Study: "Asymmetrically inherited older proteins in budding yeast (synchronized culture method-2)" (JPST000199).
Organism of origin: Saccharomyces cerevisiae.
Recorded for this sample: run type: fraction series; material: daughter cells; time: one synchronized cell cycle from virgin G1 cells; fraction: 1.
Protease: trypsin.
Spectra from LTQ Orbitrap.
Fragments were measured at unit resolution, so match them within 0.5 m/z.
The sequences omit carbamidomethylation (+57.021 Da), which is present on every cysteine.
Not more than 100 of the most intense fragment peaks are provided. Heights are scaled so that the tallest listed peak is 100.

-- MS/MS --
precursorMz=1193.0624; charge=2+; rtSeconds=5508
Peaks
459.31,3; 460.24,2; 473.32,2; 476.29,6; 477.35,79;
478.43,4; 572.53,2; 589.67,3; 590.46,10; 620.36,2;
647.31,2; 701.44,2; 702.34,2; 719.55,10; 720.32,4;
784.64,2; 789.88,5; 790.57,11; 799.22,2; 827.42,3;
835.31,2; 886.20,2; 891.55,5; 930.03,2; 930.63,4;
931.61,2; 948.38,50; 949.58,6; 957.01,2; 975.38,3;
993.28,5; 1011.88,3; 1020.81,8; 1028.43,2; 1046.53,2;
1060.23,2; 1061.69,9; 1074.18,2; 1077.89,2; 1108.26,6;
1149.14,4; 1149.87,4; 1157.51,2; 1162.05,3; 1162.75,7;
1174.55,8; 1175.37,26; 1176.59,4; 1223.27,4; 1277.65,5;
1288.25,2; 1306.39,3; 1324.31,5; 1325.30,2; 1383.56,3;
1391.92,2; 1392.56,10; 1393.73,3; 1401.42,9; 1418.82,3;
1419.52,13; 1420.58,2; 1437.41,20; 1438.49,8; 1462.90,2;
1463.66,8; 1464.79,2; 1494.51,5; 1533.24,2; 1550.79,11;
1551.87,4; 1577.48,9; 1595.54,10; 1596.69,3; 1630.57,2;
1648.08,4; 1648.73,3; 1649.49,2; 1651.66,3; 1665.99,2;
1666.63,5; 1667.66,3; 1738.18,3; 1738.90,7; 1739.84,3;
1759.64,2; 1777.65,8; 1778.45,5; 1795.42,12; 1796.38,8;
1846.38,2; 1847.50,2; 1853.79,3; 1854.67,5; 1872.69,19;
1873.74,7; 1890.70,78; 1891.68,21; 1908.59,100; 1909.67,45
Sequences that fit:
- VMDWDSTSADDTIGTAEIPLNK(+6) (confident, 99%)
PTMs: a heavy SILAC label on K22 | Molecular formula: C95[13C]6H159N25O39S | Calculated mass: 2384.1149 Da | Mass error: -2.0 ppm | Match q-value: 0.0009 | Source protein: Tricalbin-1 (TCB1, Q12466) | Residues: 1062-1083 | Protein's organism: Saccharomyces cerevisiae | Order taken from the database: V1-W4, P19-K22
Labelled peaks:
* 1908.59 = b18
* 477.35 = y4
* 1890.70 = b18-H2O
* 948.38 = y9
* 1909.67 = b18 isotope
* 1891.68 = b18-H2O isotope
* 1437.41 = b13
* 1419.52 = b13-H2O
* 1795.42 = b17
* 1550.79 = y15
* 790.57 = y7
* 1392.56 = y13
* 590.46 = y5
* 1595.54 = b15
* 719.55 = y6
* 1577.48 = b15-H2O
* 1061.69 = y10
* 1777.65 = b17-H2O
* 1796.38 = b17 isotope
* 1438.49 = b13 isotope
* 1463.66 = y14
* 1738.90 = y17
* 1162.75 = y11
* 1108.26 = b10
* 993.28 = b9
* 1778.45 = b17-H2O isotope
* 1494.51 = b14
* 1324.31 = b12
* 891.55 = y8
* 1666.63 = b16
* 1277.65 = y12
* 478.43 = y4 isotope
* 1223.27 = b11
* 1551.87 = y15 isotope
* 1739.84 = y17 isotope
* 1651.66 = y16
* 1306.39 = b12-H2O
* 975.38 = b9-H2O
* 1853.79 = y18
* 1393.73 = y13 isotope
* 1648.73 = b16-H2O
* 459.31 = y4-H2O
* 1667.66 = b16 isotope
* 1596.69 = b15 isotope
* 647.31 = b5
* 1464.79 = y14 isotope
* 1420.58 = b13-H2O isotope
* 701.44 = y6-H2O
* 1325.30 = b12 isotope
* 835.31 = b7